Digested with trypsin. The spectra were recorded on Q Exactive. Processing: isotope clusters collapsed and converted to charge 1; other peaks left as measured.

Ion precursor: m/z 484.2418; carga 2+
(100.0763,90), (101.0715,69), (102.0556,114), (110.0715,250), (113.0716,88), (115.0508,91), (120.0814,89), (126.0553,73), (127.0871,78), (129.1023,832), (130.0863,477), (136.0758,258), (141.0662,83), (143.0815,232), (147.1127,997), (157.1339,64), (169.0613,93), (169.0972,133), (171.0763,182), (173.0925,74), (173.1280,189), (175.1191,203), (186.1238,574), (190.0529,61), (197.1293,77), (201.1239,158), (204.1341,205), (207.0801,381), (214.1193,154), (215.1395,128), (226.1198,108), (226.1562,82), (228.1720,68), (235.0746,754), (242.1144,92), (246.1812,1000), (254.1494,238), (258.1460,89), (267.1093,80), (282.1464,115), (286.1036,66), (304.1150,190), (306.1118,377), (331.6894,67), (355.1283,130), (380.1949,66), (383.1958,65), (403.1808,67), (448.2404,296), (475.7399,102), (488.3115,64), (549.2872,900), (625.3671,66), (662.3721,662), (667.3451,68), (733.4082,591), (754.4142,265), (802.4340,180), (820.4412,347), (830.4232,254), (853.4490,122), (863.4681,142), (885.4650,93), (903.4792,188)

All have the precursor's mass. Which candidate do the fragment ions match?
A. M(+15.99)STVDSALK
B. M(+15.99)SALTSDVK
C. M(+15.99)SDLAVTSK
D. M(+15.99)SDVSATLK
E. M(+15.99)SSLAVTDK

B, sequence M(+15.99)SALTSDVK. Match counts for b and y ions: 4 for A, 10 for B, 4 for C, 4 for D and 4 for E.

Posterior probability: 0.99
Fragment annotation: 147.1127 [y1] | 246.1812 [y2] | 448.2404 [y4] | 549.2872 [y5] | 662.3721 [y6] | 331.6894 [y6 2+] | 733.4082 [y7] | 820.4412 [y8] | 235.0746 [b2] | 306.1118 [b3] | 129.1023 [y1-H2O] | 130.0863 [y1-NH3] | 228.1720 [y2-H2O] | 802.4340 [y8-H2O] | 171.0763 [b2-CH4SO] | 242.1144 [b3-CH4SO] | 207.0801 [a2] | 197.1293 [LT-H2O internal] | 215.1395 [LT internal] | 286.1036 [TSD-H2O internal] | 304.1150 [TSD internal] | 403.1808 [TSDV internal]